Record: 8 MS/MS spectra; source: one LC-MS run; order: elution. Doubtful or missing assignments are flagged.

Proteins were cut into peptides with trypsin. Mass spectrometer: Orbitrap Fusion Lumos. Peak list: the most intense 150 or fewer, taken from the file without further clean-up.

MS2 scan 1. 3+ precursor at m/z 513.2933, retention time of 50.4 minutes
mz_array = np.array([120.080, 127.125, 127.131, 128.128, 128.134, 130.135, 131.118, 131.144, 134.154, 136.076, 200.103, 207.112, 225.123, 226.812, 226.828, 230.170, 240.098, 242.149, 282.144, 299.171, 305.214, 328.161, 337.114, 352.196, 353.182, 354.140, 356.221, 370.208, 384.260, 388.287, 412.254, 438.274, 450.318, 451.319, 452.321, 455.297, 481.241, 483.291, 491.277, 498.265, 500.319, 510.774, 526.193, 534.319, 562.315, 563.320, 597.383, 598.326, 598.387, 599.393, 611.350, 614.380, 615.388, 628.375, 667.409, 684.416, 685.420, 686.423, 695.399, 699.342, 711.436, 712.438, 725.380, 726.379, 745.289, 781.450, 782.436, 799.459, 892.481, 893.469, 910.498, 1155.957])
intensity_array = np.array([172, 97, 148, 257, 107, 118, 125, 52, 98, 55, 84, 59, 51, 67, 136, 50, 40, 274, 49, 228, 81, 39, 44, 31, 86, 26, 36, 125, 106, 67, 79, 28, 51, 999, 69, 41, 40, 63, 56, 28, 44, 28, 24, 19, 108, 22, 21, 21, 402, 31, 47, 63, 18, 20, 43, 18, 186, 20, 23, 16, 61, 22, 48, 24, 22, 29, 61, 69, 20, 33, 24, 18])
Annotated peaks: 451.319: y1 +K(tmtpro), 598.387: y2 +F, 685.420: y3 +S, 799.459: y4 +N, 242.149: b2 +LQ, 299.171: b3 +G, 412.254: b4 +I, 483.291: b5 +A, 611.350: b6 +Q, 667.409: y3-H2O, 781.450: y4-H2O, 782.436: y4-NH3, 910.498: y5-NH3, 225.123: b2-NH3, 282.144: b3-NH3, 384.260: a4, 455.297: a5, 200.103: int. AQ, 328.161: int. AQQ, 370.208: int. QGIA, 120.080: Imm-F, 305.214: tag ion, 127.125: reporter, 127.131: reporter, 128.128: reporter, 128.134: reporter, 130.135: reporter, 131.144: reporter, 134.154: reporter, 452.321: y1 M+1, 599.393: y2 M+1, 686.423: y3 M+1
Call: LQGIAQQNSFK(tmtpro)
Chance of being right: 0.99
PTMs: a TMTpro tag on K11
Calculated mass: 1536.8585 Da
Mass error: -0.3 ppm
Residues the ladder does not order: L1-Q2

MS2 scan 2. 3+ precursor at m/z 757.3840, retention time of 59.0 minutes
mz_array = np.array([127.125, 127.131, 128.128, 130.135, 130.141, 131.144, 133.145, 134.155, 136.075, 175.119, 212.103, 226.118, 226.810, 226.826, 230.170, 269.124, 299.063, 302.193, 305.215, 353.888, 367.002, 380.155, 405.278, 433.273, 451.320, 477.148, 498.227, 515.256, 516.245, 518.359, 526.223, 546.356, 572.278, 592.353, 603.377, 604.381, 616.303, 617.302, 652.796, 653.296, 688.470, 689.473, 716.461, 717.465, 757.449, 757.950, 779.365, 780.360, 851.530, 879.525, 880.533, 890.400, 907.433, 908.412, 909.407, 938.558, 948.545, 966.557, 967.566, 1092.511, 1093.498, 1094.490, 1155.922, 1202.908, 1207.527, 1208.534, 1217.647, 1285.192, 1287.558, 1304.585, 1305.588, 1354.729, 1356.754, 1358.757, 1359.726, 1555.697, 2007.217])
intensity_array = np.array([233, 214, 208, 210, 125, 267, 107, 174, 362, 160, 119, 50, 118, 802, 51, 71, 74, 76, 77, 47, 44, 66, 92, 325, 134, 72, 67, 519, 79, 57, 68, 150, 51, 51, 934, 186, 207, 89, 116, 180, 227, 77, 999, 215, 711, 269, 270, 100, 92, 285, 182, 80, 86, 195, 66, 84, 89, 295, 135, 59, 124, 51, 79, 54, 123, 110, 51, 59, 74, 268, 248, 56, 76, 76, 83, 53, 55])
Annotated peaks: 175.119: y1 +R, 515.256: y4 +PQD, 616.303: y5 +T, 779.365: y6 +Y, 908.412: y7 +Q(deam), 1093.498: y9 +GQ, 1207.527: y10 +N, 1304.585: y11 +P, 652.796: y11++, 433.273: b1 +(tmtpro)-Q, 546.356: b2 +I, 603.377: b3 +G, 716.461: b4 +I, 879.525: b5 +Y, 966.557: b6 +S, 498.227: y4-NH3, 890.400: y7-H2O, 1287.558: y11-NH3, 948.545: b6-H2O, 1217.647: b9-NH3, 405.278: a1, 518.359: a2, 688.470: a4, 851.530: a5, 938.558: a6, 212.103: int. PN, 226.118: int. PQ, 269.124: int. PNG, 526.223: int. PNGQQ(deam), 136.075: Imm-Y, 305.215: tag ion, 127.125: reporter, 127.131: reporter, 128.128: reporter, 130.135: reporter, 130.141: reporter, 131.144: reporter, 133.145: reporter, 134.155: reporter, 604.381: b3 M+1, 617.302: y5 M+1, 653.296: y11++ M+1, 689.473: a4 M+1, 717.465: b4 M+1, 880.533: b5 M+1, 909.407: y7 M+1, 967.566: b6 M+1, 1208.534: y10 M+1, 1305.588: y11 M+1
Call: (tmtpro)-QIGIYSPNGQQ(deam)YTPQDR
Chance of being right: 0.45
Not ruled out: (tmtpro)-QIGIYSPN(deam)GQQYTPQDR - 0.35; (tmtpro)-QIGIYSPNGQ(deam)QYTPQDR - 0.20
Same sequence; the site is what is uncertain.

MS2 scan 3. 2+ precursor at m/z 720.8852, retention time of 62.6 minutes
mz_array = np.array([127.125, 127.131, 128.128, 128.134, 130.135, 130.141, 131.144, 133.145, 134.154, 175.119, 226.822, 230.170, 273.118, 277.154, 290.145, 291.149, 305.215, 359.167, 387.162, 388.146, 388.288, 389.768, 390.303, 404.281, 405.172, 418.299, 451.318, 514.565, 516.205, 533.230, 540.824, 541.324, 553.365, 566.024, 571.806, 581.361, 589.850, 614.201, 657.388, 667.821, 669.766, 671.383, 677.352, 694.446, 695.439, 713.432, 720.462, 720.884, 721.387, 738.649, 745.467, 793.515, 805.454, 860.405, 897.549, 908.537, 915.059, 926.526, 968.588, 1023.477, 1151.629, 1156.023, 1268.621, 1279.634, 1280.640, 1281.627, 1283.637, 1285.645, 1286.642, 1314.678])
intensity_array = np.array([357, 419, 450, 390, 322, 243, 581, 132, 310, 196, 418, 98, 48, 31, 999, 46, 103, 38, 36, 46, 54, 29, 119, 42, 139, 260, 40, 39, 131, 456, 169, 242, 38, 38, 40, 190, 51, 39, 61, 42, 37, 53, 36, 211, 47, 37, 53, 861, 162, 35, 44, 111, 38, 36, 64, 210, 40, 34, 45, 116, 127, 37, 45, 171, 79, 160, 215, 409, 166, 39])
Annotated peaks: 175.119: y1 +R, 290.145: y2 +D, 405.172: y3 +N(deam), 533.230: y4 +Q, 860.405: y7 +LVD, 1023.477: y8 +Y, 418.299: b1 +(tmtpro)-I, 581.361: b2 +Y, 694.446: b3 +L, 793.515: b4 +V, 908.537: b5 +D, 1151.629: b7 +QN(deam), 273.118: y2-NH3, 387.162: y3-H2O, 388.146: y3-NH3, 516.205: y4-NH3, 390.303: a1, 553.365: a2, 720.884: prec++, 277.154: int. YL, 305.215: tag ion, 127.125: reporter, 127.131: reporter, 128.128: reporter, 128.134: reporter, 130.135: reporter, 130.141: reporter, 131.144: reporter, 133.145: reporter, 134.154: reporter, 291.149: y2 M+1, 721.387: prec++ M+1
Call: (tmtpro)-IYLVDQN(deam)DR
Chance of being right: 0.99
PTMs: a TMTpro tag on the N-terminus and deamidation on N7
Calculated mass: 1439.7581 Da
Mass error: -1.6 ppm
Residues the ladder does not order: none

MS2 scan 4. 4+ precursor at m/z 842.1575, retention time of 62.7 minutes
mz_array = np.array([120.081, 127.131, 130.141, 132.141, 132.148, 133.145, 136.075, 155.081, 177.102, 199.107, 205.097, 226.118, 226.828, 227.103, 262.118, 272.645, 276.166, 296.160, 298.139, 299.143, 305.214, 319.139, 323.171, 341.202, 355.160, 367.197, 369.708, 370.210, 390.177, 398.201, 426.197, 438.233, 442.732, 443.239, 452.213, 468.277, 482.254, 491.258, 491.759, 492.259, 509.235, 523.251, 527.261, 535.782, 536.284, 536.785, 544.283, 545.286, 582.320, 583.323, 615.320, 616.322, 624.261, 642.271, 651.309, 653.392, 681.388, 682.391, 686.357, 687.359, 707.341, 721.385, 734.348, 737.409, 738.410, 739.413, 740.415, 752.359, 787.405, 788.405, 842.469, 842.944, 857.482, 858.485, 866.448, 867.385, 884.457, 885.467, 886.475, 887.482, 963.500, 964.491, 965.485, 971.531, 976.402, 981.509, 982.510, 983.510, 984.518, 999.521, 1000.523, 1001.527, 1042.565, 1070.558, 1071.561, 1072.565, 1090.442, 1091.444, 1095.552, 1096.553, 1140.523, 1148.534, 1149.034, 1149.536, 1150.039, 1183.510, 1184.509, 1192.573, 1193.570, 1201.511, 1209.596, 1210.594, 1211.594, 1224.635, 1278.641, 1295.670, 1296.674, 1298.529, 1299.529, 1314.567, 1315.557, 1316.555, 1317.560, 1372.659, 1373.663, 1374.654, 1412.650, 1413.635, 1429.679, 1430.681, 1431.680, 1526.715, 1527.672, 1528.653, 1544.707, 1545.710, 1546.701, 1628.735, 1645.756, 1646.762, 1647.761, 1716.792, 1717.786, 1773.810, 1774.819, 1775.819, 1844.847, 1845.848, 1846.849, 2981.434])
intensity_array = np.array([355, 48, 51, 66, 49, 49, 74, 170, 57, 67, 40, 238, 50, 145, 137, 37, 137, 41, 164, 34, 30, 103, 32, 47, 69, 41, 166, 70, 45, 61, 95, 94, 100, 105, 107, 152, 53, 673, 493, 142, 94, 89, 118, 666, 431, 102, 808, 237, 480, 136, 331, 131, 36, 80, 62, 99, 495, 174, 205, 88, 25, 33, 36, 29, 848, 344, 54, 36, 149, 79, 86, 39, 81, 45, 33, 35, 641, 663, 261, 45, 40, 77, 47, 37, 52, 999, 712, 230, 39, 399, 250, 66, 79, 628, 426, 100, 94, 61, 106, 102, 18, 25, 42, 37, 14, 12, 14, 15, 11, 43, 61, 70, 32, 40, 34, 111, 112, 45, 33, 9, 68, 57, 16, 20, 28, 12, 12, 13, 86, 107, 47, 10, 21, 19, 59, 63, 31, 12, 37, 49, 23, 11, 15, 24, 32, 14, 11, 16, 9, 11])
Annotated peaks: 276.166: y2 +TR, 544.283: y5 +PGN, 272.645: y5++, 615.320: y6 +A, 686.357: y7 +A, 787.405: y8 +T, 884.457: y9 +P, 442.732: y9++, 981.509: y10 +P, 491.258: y10++, 1095.552: y11 +N, 1209.596: y12 +N, 1372.659: y13 +Y, 1429.679: y14 +G, 1544.707: y15 +N(deam), 1645.756: y16 +T, 1716.792: y17 +A, 1773.810: y18 +G, 1844.847: y19 +A, 1148.534: y24++, 468.277: b1 +(tmtpro)-Y, 582.320: b2 +N, 681.388: b3 +V, 738.410: b4 +G, 999.521: b6 +FN, 1070.558: b7 +A, 1224.635: b9 +PG, 1295.670: b10 +A, 527.261: y5-NH3, 866.448: y9-H2O, 963.500: y10-H2O, 964.491: y10-NH3, 482.254: y10-H2O++, 1192.573: y12-NH3, 1412.650: y14-NH3, 1527.672: y15-NH3, 1628.735: y16-NH3, 721.385: b4-NH3, 1278.641: b10-NH3, 653.392: a3, 971.531: a6, 1042.565: a7, 155.081: int. PG, 177.102: int. GF-CO, 199.107: int. PT, 205.097: int. GF, 226.118: int. APG, 227.103: int. PE, 262.118: int. FN, 296.160: int. PPT, 298.139: int. APE, 319.139: int. GFN, 323.171: int. PGAP, 355.160: int. GAPE, 367.197: int. PPTA, 390.177: int. GFNA, 426.197: int. PEAGA, 438.233: int. PPTAA, 452.213: int. PGAPE, 523.251: int. PGAPEA, 120.081: Imm-F, 136.075: Imm-Y, 305.214: tag ion, 127.131: reporter, 130.141: reporter, 132.141: reporter, 132.148: reporter, 133.145: reporter, 299.143: int. APE M+1, 491.759: y10++ M+1, 492.259: y10++ M+2, 545.286: y5 M+1, 583.323: b2 M+1, 616.322: y6 M+1, 682.391: b3 M+1, 687.359: y7 M+1, 739.413: b4 M+1, 740.415: b4 M+2, 788.405: y8 M+1, 885.467: y9 M+1, 886.475: y9 M+2, 887.482: y9 M+3, 982.510: y10 M+1, 983.510: y10 M+2, 984.518: y10 M+3, 1000.523: b6 M+1, 1001.527: b6 M+2, 1071.561: b7 M+1, 1072.565: b7 M+2, 1096.553: y11 M+1, 1149.034: y24++ M+1, 1149.536: y24++ M+2, 1150.039: y24++ M+3, 1193.570: y12-NH3 M+1, 1210.594: y12 M+1, 1211.594: y12 M+2, 1296.674: b10 M+1, 1373.663: y13 M+1, 1430.681: y14 M+1, 1431.680: y14 M+2, 1545.710: y15 M+1, 1546.701: y15 M+2, 1646.762: y16 M+1, 1647.761: y16 M+2, 1717.786: y17 M+1, 1774.819: y18 M+1, 1775.819: y18 M+2, 1845.848: y19 M+1, 1846.849: y19 M+2
Call: (tmtpro)-YNVGFNAPGAPEAGATN(deam)GYNNPPTAAPGNTR
Chance of being right: 0.98
PTMs: a TMTpro tag on the N-terminus and deamidation on N17
Calculated mass: 3364.6033 Da
Mass error: -0.7 ppm
Source protein: Fimbrial protein pilA (pilA, Q6MNG6)
Protein positions: 85-115
Residues the ladder does not order: F5-N6, P8-G9, P11-E12, P27-N29, T30-R31

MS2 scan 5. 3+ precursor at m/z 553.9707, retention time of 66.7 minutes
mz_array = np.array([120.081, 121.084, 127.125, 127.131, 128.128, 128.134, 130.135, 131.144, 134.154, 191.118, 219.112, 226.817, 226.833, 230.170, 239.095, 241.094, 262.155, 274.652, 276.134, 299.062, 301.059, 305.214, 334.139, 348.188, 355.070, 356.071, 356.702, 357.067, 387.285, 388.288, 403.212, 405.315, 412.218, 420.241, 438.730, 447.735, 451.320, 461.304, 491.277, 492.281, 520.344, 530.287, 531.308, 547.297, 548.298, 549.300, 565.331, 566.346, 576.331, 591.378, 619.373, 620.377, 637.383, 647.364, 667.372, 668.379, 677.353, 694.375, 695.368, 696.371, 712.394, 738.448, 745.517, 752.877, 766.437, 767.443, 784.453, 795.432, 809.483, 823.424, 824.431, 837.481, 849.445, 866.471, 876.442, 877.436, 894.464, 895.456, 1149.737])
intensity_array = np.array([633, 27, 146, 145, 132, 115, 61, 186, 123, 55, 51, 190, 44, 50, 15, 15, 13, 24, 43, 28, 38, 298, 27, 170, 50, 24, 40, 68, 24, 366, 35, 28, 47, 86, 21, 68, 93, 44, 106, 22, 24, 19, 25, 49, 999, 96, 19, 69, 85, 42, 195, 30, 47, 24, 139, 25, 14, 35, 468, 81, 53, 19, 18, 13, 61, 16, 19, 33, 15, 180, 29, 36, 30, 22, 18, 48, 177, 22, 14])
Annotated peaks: none made
Call: unidentified

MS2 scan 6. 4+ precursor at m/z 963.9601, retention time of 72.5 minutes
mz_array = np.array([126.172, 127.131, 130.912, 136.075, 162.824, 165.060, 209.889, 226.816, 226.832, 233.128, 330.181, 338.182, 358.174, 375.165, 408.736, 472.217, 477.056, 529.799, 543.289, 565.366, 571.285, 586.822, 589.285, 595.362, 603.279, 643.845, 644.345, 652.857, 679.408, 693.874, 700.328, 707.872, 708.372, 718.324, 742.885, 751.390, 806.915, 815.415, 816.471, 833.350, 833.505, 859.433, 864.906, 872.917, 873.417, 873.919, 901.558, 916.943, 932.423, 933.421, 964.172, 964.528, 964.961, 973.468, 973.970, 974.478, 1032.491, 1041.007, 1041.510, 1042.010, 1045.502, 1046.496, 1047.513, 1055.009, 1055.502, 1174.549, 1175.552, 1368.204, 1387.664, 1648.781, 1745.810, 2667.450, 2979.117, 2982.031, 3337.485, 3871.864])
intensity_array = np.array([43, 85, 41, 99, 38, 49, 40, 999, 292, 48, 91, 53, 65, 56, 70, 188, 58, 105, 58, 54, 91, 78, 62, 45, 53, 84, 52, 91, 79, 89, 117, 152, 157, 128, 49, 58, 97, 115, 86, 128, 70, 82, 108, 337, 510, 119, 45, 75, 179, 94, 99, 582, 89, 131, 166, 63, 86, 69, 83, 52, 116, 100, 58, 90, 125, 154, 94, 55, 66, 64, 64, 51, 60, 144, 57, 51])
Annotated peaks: 338.182: y2 +YR, 589.285: y4 +NH, 718.324: y5 +E, 833.350: y6 +D, 932.423: y7 +V, 1045.502: y8 +L, 1174.549: y9 +E, 1387.664: y11 +NV, 872.917: y14++ +PPY, 565.366: b2 +(tmtpro)-LF, 679.408: b3 +N, 816.471: b4 +H, 408.736: b4++, 529.799: b6++ +LE, 586.822: b7++ +N, 643.845: b8++ +N, 707.872: b9++ +Q, 751.390: b10++ +S, 815.415: b11++ +Q, 973.468: b15++, 1055.009: b16++ +Y, 742.885: b10-NH3++, 806.915: b11-NH3++, 358.174: int. YPP, 375.165: int. PYN, 472.217: int. PPYN, 571.285: int. PPYNV, 603.279: int. PYNVE, 700.328: int. PPYNVE, 136.075: Imm-Y, 127.131: reporter, 644.345: b8++ M+1, 708.372: b9++ M+1, 873.417: y14++ M+1, 873.919: y14++ M+2, 933.421: y7 M+1, 973.970: b15++ M+1, 974.478: b15++ M+2, 1055.502: b16++ M+1, 1175.552: y9 M+1
Call: (tmtpro)-LFNHLENNQSQSN(deam)GGYPPYNVELVDENHYR
Chance of being right: 0.85
PTMs: a TMTpro tag on the N-terminus and deamidation on N13
Calculated mass: 3851.8100 Da
Mass error: +0.3 ppm
Residues the ladder does not order: L1-F2, L5-E6, S12-G15, P17-Y19, N20-V21, N27-H28, Y29-R30

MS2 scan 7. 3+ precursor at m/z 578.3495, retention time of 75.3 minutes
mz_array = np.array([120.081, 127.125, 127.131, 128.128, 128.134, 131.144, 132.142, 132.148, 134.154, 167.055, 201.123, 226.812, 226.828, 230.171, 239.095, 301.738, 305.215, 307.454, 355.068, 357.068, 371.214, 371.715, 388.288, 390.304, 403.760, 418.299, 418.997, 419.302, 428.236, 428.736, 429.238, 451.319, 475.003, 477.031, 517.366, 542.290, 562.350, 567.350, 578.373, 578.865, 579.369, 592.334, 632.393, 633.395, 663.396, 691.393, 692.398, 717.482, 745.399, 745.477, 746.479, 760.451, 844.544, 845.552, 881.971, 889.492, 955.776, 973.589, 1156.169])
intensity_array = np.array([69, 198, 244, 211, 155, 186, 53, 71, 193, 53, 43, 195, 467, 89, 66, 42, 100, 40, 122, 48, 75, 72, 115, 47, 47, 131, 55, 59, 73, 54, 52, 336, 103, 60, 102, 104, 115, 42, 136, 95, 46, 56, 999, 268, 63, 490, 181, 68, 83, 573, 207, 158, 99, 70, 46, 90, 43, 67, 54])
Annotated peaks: 451.319: y1 +K(tmtpro), 562.350: y2 +E(-h2o), 663.396: y3 +T, 760.451: y4 +P, 889.492: y5 +E, 418.299: b1 +(tmtpro)-L, 517.366: b2 +V, 632.393: b3 +D, 745.477: b4 +I, 844.544: b5 +V, 973.589: b6 +E, 390.304: a1, 717.482: a4, 305.215: tag ion, 127.125: reporter, 127.131: reporter, 128.128: reporter, 128.134: reporter, 131.144: reporter, 132.142: reporter, 132.148: reporter, 134.154: reporter, 419.302: b1 M+1, 633.395: b3 M+1, 746.479: b4 M+1, 845.552: b5 M+1
Call: (tmtpro)-LVDIVEPTE(-h2o)K(tmtpro)
Chance of being right: 0.45
Not ruled out: (tmtpro)-LVDIVEPT(-h2o)EK(tmtpro) - 0.45
Same sequence; the site is what is uncertain.

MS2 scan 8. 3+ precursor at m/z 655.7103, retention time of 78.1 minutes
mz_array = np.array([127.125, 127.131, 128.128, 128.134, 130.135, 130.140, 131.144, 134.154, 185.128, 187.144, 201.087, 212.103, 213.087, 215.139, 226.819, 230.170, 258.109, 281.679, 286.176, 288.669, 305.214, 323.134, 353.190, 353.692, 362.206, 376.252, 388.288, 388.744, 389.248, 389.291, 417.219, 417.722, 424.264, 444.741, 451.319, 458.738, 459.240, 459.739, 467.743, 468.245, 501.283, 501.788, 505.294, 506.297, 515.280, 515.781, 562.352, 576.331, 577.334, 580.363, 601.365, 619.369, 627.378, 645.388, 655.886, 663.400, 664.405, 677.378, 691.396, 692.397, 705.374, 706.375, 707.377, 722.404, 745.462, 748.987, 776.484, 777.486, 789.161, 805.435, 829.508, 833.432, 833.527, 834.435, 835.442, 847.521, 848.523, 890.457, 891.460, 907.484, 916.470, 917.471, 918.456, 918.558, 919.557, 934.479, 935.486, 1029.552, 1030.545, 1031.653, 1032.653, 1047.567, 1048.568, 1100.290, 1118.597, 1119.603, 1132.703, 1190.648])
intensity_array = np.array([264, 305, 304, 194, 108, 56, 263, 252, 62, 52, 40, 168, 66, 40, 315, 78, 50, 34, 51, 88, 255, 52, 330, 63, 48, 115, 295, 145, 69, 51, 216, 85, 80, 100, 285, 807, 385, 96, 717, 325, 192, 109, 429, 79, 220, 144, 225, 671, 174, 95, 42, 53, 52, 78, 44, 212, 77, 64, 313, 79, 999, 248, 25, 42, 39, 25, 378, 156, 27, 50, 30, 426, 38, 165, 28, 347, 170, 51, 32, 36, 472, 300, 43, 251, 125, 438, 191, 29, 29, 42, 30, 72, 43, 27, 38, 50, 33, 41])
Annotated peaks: 451.319: y1 +K(tmtpro), 580.363: y2 +E, 663.400: y3 +T(-h2o), 776.484: y4 +L, 388.744: y4++, 847.521: y5 +A, 424.264: y5++, 918.558: y6 +A, 376.252: b1 +(tmtpro)-A, 505.294: b2 +E, 576.331: b3 +A, 705.374: b4 +E, 833.432: b5 +Q, 934.479: b6 +T, 1047.567: b7 +L, 1118.597: b8 +A, 562.352: y2-H2O, 281.679: y2-H2O++, 645.388: y3-H2O, 829.508: y5-H2O, 722.404: y11-NH3++, 916.470: b6-H2O, 1029.552: b7-H2O, 1030.545: b7-NH3, 677.378: a4, 805.435: a5, 185.128: int. LA, 187.144: int. TL-CO, 201.087: int. EA, 213.087: int. T(-h2o)E, 215.139: int. TL, 258.109: int. EQ, 286.176: int. TLA, 305.214: tag ion, 127.125: reporter, 127.131: reporter, 128.128: reporter, 128.134: reporter, 130.135: reporter, 130.140: reporter, 131.144: reporter, 134.154: reporter, 389.248: y4++ M+1, 506.297: b2 M+1, 577.334: b3 M+1, 664.405: y3 M+1, 706.375: b4 M+1, 707.377: b4 M+2, 777.486: y4 M+1, 834.435: b5 M+1, 835.442: b5 M+2, 848.523: y5 M+1, 917.471: b6-H2O M+1, 919.557: y6 M+1, 935.486: b6 M+1, 1048.568: b7 M+1, 1119.603: b8 M+1
Call: (tmtpro)-AEAEQTLAALT(-h2o)EK(tmtpro)
Chance of being right: 0.80
Not ruled out: (tmtpro)-AEAEQTLAALTE(-h2o)K(tmtpro) - 0.05
Same sequence; the site is what is uncertain.